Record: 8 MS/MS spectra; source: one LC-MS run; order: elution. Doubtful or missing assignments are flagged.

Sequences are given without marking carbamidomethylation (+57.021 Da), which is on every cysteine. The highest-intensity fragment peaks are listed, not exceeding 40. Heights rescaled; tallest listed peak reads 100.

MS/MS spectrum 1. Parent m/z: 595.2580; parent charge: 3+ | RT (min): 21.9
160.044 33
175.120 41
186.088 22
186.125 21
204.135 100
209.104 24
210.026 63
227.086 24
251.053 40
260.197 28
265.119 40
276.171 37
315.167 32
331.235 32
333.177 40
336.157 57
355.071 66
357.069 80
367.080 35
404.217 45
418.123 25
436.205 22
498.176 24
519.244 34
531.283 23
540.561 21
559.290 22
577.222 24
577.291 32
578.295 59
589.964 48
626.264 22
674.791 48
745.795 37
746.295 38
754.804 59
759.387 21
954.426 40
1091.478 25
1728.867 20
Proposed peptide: FKCPCHGSQYN(deam)AEGK, probability 0.99
Modified residues: deamidation on N11
Molecular formula: C75H110N22O25S2
Mass error: +3.8 ppm
Order taken from the database: F1-K2, G7-Y10, G14-K15
Marked peaks:
160.044 33 none
175.120 41 none
186.088 22 none
186.125 21 y2-18
204.135 100 y2
209.104 24 none
210.026 63 none
227.086 24 none
251.053 40 none
260.197 28 none
265.119 40 none
276.171 37 b2
315.167 32 y3-18
331.235 32 none
333.177 40 y3
336.157 57 none
355.071 66 none
357.069 80 none
367.080 35 none
404.217 45 y4
418.123 25 int(CPC)
436.205 22 b3
498.176 24 none
519.244 34 y5
531.283 23 none
540.561 21 none
559.290 22 none
577.222 24 none
577.291 32 none
578.295 59 none
589.964 48 none
626.264 22 y11^2+
674.791 48 y12^2+
745.795 37 y13-18^2+
746.295 38 y13-17^2+
754.804 59 y13^2+
759.387 21 none
954.426 40 y9
1091.478 25 y10
1728.867 20 none

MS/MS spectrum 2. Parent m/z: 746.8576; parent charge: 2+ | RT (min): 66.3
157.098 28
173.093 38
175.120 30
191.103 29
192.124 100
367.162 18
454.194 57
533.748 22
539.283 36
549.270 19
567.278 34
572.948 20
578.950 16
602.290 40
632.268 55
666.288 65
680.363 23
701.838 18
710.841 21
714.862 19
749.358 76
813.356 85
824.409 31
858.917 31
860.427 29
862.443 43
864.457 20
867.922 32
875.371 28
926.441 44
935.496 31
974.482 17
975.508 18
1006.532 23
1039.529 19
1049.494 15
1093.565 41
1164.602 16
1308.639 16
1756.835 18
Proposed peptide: SPTGE(-h2o)IIFGGETM(ox)R, probability 0.25; or SPT(-h2o)GEIIFGGETM(ox)R, probability 0.10; or another sequence or form, probability 0.65
Too few site-determining ions to place the modification firmly.
Marked peaks (top candidate):
157.098 28 a2
173.093 38 none
175.120 30 y1
191.103 29 none
192.124 100 none
367.162 18 int(PTGE(-h2o))
454.194 57 b5
533.748 22 none
539.283 36 a6
549.270 19 b6-18
567.278 34 b6
572.948 20 none
578.950 16 none
602.290 40 y6-64
632.268 55 none
666.288 65 y6
680.363 23 b7
701.838 18 none
710.841 21 none
714.862 19 p-64^2+
749.358 76 y7-64
813.356 85 y7
824.409 31 none
858.917 31 none
860.427 29 none
862.443 43 y8-64
864.457 20 none
867.922 32 none
875.371 28 none
926.441 44 y8
935.496 31 none
974.482 17 none
975.508 18 none
1006.532 23 none
1039.529 19 y9
1049.494 15 none
1093.565 41 none
1164.602 16 none
1308.639 16 y12
1756.835 18 none

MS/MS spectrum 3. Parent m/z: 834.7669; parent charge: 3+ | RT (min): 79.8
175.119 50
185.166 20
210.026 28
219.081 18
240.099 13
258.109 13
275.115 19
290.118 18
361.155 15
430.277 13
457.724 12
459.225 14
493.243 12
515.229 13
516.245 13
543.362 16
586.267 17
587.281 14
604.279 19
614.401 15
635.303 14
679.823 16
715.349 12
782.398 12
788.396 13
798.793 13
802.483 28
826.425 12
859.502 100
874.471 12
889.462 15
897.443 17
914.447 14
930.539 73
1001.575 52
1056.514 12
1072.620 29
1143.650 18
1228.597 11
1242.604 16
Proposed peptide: AM(ox)AAATAGPGVAASSGAAAAAGSTALALAR with an M+1 precursor, probability 0.99
Modified residues: oxidation on M2
Molecular formula: C103H177N33O37S
Order taken from the database: A1-M2, A5-A7, G8-V11, S14-A17, S23-T24, A27-A29
Marked peaks:
175.119 50 y1
185.166 20 none
210.026 28 none
219.081 18 b2
240.099 13 none
258.109 13 none
275.115 19 none
290.118 18 b3
361.155 15 b4
430.277 13 y4
457.724 12 none
459.225 14 none
493.243 12 none
515.229 13 b6-18
516.245 13 none
543.362 16 y5
586.267 17 b7-18
587.281 14 none
604.279 19 b7
614.401 15 y6
635.303 14 none
679.823 16 none
715.349 12 none
782.398 12 none
788.396 13 none
798.793 13 none
802.483 28 y8
826.425 12 none
859.502 100 y9
874.471 12 none
889.462 15 none
897.443 17 none
914.447 14 b11
930.539 73 y10
1001.575 52 y11
1056.514 12 b13
1072.620 29 y12
1143.650 18 y13
1228.597 11 none
1242.604 16 none

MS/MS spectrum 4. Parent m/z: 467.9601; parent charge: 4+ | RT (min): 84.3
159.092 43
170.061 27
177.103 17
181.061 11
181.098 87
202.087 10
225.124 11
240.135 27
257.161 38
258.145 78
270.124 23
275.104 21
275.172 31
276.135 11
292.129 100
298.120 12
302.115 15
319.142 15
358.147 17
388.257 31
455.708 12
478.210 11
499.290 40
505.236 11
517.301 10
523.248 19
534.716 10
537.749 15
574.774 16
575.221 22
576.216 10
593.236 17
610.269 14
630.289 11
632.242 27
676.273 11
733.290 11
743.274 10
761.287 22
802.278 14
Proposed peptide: unidentified

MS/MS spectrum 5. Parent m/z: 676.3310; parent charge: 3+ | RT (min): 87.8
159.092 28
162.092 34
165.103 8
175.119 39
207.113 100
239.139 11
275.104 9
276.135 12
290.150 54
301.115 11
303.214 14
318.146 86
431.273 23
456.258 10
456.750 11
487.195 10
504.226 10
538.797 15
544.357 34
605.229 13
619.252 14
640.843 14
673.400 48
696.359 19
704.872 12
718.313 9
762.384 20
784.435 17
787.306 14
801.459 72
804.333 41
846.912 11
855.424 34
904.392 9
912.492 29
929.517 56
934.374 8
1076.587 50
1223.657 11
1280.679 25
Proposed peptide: (+26)-YQWDQGFFQQEIQKR, probability 0.80; or another sequence or form, probability 0.20
Marked peaks:
159.092 28 imm. W
162.092 34 a1
165.103 8 none
175.119 39 y1
207.113 100 none
239.139 11 none
275.104 9 none
276.135 12 int(FQ)
290.150 54 a2
301.115 11 int(DQG)
303.214 14 y2
318.146 86 b2
431.273 23 y3
456.258 10 y7-18^2+
456.750 11 y7-17^2+
487.195 10 b3-17
504.226 10 b3
538.797 15 y8^2+
544.357 34 y4
605.229 13 none
619.252 14 b4
640.843 14 y10^2+
673.400 48 y5
696.359 19 y11-17^2+
704.872 12 y11^2+
718.313 9 none
762.384 20 y12^2+
784.435 17 y6-17
787.306 14 b6-17
801.459 72 y6
804.333 41 b6
846.912 11 y13-17^2+
855.424 34 y13^2+
904.392 9 none
912.492 29 y7-17
929.517 56 y7
934.374 8 b7-17
1076.587 50 y8
1223.657 11 y9
1280.679 25 y10

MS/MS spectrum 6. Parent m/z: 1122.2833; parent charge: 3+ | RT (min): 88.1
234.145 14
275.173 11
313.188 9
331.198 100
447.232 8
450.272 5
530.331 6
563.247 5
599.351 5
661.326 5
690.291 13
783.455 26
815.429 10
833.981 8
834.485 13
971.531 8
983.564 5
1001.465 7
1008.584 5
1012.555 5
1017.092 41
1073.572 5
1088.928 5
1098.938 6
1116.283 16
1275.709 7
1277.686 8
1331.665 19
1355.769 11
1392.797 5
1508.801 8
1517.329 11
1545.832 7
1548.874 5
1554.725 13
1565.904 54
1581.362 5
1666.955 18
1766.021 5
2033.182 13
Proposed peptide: AKPSKVNSDFQEPGLVTPLGTLLRPLNSEAGK with an M+1 precursor, probability 0.90
Modified residues: none
Molecular formula: C149H247N41O47
Order taken from the database: A1-E12, P13-L15, P18-L19, G20-T21, P25-E29, A30-K32
Marked peaks:
234.145 14 none
275.173 11 y3
313.188 9 int(KPS)
331.198 100 none
447.232 8 none
450.272 5 none
530.331 6 none
563.247 5 none
599.351 5 y11^2+
661.326 5 none
690.291 13 none
783.455 26 y15^2+
815.429 10 y8
833.981 8 y16^2+
834.485 13 y16^2+ iso1
971.531 8 y9
983.564 5 none
1001.465 7 none
1008.584 5 y20-17^2+
1012.555 5 none
1017.092 41 y20^2+
1073.572 5 none
1088.928 5 none
1098.938 6 none
1116.283 16 p-17^3+
1275.709 7 none
1277.686 8 none
1331.665 19 b12
1355.769 11 y13
1392.797 5 none
1508.801 8 none
1517.329 11 none
1545.832 7 none
1548.874 5 y15-17
1554.725 13 none
1565.904 54 y15
1581.362 5 none
1666.955 18 y16
1766.021 5 y17
2033.182 13 y20

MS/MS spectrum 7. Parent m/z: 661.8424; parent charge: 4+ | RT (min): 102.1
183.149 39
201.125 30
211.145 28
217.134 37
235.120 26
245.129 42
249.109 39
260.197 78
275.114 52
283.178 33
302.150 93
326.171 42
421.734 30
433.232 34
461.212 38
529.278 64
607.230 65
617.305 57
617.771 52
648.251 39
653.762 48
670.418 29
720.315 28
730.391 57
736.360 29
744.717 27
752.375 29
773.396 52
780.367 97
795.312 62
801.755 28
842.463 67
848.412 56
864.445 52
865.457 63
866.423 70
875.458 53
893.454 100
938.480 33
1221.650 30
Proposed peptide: LPPHEVGYPGGVFAPFIPGDLAELK with an aluminium ion in place of three protons (+23.958 Da) (unlocalised), probability 0.40; or another sequence or form, probability 0.60
Marked peaks:
183.149 39 a2
201.125 30 none
211.145 28 b2
217.134 37 none
235.120 26 none
245.129 42 none
249.109 39 none
260.197 78 y2
275.114 52 none
283.178 33 none
302.150 93 none
326.171 42 none
421.734 30 none
433.232 34 none
461.212 38 int(PPHE)
529.278 64 int(PGGVFA)
607.230 65 int(PGDLAE(al))
617.305 57 int(PPHEVG)
617.771 52 none
648.251 39 none
653.762 48 none
670.418 29 none
720.315 28 none
730.391 57 b7
736.360 29 none
744.717 27 none
752.375 29 none
773.396 52 none
780.367 97 none
795.312 62 none
801.755 28 none
842.463 67 none
848.412 56 y8-18
864.445 52 none
865.457 63 a8
866.423 70 y8
875.458 53 none
893.454 100 b8
938.480 33 none
1221.650 30 none

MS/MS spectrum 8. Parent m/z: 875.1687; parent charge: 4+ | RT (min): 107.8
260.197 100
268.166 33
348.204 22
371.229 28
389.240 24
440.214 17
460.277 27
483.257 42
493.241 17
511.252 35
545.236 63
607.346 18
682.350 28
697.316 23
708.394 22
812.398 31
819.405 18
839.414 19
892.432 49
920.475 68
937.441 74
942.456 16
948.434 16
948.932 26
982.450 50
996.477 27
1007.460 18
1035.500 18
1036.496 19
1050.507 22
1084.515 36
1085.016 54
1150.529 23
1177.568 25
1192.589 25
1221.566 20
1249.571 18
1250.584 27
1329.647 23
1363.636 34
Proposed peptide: ANGGPLGEGLDPLHPGGAFDPLGLADDPDTFAELK and an aluminium ion in place of three protons (+23.958 Da), position not fixed by the fragments, probability 0.40; or another sequence or form, probability 0.60
Marked peaks:
260.197 100 y2
268.166 33 int(GPL)
348.204 22 int(PLH)
371.229 28 y3-18
389.240 24 y3
440.214 17 none
460.277 27 y4
483.257 42 none
493.241 17 b6-17
511.252 35 none
545.236 63 int(PGGAFD)
607.346 18 y5
682.350 28 none
697.316 23 none
708.394 22 y6
812.398 31 none
819.405 18 none
839.414 19 none
892.432 49 none
920.475 68 y8
937.441 74 none
942.456 16 none
948.434 16 none
948.932 26 b20^2+
982.450 50 none
996.477 27 y19^2+
1007.460 18 none
1035.500 18 y9
1036.496 19 y9 iso1
1050.507 22 none
1084.515 36 none
1085.016 54 none
1150.529 23 y10
1177.568 25 none
1192.589 25 none
1221.566 20 y11
1249.571 18 none
1250.584 27 none
1329.647 23 none
1363.636 34 none

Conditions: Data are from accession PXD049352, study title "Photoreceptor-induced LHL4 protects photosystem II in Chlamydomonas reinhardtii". Material from Chlamydomonas reinhardtii was analysed. The peptides come from proteins digested with trypsin. Which instrument? Orbitrap Exploris 480.